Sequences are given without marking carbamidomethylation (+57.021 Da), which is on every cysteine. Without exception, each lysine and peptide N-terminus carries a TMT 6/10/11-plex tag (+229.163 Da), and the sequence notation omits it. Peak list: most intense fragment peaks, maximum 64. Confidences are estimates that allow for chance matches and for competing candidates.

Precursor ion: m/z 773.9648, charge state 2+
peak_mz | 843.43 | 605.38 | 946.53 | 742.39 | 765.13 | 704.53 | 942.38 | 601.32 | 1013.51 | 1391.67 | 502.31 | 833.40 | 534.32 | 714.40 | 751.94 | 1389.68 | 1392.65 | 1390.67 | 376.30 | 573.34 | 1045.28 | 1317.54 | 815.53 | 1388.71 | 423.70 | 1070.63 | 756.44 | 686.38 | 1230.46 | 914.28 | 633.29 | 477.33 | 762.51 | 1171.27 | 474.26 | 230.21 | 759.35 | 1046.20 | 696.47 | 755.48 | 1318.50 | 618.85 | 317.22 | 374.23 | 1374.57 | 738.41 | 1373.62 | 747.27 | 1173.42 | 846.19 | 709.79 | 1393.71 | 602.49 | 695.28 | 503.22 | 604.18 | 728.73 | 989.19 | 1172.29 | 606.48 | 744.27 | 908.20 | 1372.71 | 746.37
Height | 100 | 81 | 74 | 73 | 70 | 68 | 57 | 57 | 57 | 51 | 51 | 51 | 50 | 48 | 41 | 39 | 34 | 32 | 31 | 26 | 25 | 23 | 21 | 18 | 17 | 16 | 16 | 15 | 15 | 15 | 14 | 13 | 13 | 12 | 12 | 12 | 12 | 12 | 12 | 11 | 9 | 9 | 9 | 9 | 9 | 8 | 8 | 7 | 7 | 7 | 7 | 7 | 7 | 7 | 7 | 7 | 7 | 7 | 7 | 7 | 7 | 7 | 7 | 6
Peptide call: SGQVLEVAGTK (firm, 99%)
PTMs: only the fixed ones | Elemental formula: C62[13C]8H121N15[15N]2O21 | Theoretical neutral mass: 1545.9132 Da | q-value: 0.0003 | Protein: V-type proton ATPase subunit B, kidney isoform (ATP6V1B1, P15313) | Protein positions: 77-87 | Species: Homo sapiens | Observed mass: 1545.915 Da | Order not fixed by the main ion series: none
Assigned peaks:
mz,ion
317.22,b1
374.23,b2
376.30,y1
474.26,a3
477.33,y2
502.31,b3
503.22,b3 M+1
534.32,y3
573.34,a4
601.32,b4
602.49,b4 M+1
605.38,y4
606.48,y4 M+1
686.38,y5-H2O or a5
696.47,b5-H2O
704.53,y5
714.40,b5
765.13,prec-H2O²⁺
815.53,y6-H2O or a6
833.40,y6
843.43,b6
942.38,b7
946.53,y7
1013.51,b8
1070.63,b9

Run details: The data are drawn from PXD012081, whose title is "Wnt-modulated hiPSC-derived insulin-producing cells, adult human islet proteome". Material from Homo sapiens was analysed. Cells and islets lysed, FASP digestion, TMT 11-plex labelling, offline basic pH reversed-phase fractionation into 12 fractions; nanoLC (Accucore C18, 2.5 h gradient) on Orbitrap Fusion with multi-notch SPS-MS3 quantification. Experimental condition: run type: fraction series; material: hiPSC-derived pancreatic endocrine cells and adult pancreatic islets (mixed in TMT pool); extract: basic pH reversed-phase peptide fraction. Proteins were cut into peptides with trypsin. Measured on Orbitrap Fusion (CID). Fragment masses are of low resolution, good to about 0.5 m/z.